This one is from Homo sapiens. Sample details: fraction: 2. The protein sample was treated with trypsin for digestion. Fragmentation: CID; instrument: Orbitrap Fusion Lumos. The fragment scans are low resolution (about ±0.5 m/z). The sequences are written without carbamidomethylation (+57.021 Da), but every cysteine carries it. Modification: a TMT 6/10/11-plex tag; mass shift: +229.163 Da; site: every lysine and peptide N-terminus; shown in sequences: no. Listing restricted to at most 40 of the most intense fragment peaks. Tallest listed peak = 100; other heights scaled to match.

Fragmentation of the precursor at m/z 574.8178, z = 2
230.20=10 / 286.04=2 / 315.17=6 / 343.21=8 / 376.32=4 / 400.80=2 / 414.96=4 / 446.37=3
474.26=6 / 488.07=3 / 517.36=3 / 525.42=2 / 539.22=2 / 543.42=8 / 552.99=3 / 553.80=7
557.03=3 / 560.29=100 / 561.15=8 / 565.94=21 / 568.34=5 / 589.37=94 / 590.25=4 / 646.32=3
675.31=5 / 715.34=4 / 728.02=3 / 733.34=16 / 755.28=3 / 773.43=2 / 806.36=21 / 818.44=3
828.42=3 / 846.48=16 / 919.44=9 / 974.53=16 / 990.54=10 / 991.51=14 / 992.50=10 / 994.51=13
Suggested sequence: LMDGSLQR 99%
PTMs: only the fixed ones
Chemical formula: C45[13C]4H86N13[15N]O15S
Monoisotopic mass: 1147.6222 Da
Cleavages seen: 7 of 7
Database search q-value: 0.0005
Protein match: Mitogen-activated protein kinase kinase kinase 4 (MAP3K4, Q9Y6R4)
Location: 549-556
Precursor neutral mass: 1147.621 Da
Peaks accounted for:
y5	560.29
b3	589.37
precursor-H2O++	565.94
y7	806.36
b5	733.34
b6	846.48
b7	974.53
y5 13C	561.15
b1	343.21
a1	315.17
b2	474.26
y6	675.31
b3 13C	590.25
b5-H2O	715.34
a2	446.37
b6-H2O	828.42
a6	818.44
b4	646.32
y2-NH3	286.04